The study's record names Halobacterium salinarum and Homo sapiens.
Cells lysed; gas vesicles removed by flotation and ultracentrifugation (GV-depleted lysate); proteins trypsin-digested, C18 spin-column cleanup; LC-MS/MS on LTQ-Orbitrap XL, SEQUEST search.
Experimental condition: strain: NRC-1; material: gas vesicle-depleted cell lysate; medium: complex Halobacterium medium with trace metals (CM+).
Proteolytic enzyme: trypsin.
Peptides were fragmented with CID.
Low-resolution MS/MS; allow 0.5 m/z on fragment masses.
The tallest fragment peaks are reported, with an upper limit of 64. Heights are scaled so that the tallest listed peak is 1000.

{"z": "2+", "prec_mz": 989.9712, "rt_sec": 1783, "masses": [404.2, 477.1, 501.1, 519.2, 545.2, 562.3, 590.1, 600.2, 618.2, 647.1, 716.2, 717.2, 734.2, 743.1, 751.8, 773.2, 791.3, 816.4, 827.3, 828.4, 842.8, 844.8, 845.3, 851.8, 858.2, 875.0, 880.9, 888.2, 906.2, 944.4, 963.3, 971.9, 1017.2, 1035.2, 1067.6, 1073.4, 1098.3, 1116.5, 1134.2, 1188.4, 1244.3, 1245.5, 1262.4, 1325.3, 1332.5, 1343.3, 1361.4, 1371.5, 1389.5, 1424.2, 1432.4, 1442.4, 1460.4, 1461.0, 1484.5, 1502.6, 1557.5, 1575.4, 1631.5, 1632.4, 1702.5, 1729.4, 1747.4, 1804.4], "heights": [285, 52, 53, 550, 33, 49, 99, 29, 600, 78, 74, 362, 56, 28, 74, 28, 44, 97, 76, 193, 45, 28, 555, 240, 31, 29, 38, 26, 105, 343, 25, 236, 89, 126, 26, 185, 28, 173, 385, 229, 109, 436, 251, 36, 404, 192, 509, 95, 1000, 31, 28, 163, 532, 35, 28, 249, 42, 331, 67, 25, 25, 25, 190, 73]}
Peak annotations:
404.2,y4
477.1,b4
501.1,y5-H2O
519.2,y5
562.3,a5
590.1,b5
600.2,y6-H2O
618.2,y6
647.1,b6
716.2,b7-H2O
717.2,y7
734.2,b7
751.8,y15++
773.2,b8-H2O
791.3,b8
816.4,y16++
827.3,y8-H2O
828.4,y8-NH3
842.8,y17-H2O++
845.3,y8
851.8,y17++
888.2,b9-H2O
906.2,b9
944.4,y9
1017.2,b10-H2O
1035.2,b10
1073.4,y10
1116.5,b11-H2O
1134.2,b11
1188.4,y11
1244.3,b12-H2O
1245.5,y12
1262.4,b12
1332.5,y13
1361.4,b13
1371.5,y14-H2O
1389.5,y14
1460.4,b14
1484.5,y15-H2O
1502.6,y15
1557.5,b15-H2O
1575.4,b15
1631.5,y16
1632.4,y16 13C
1747.4,b17
Candidate: YLAELGSGDEVQVVDGDGR (firm)
Modifications: none
Chemical formula: C83H131N23O33
Calculated monoisotopic mass: 1977.9280 Da
Precursor error: -0.1 ppm
Share of listed intensity explained: 90%
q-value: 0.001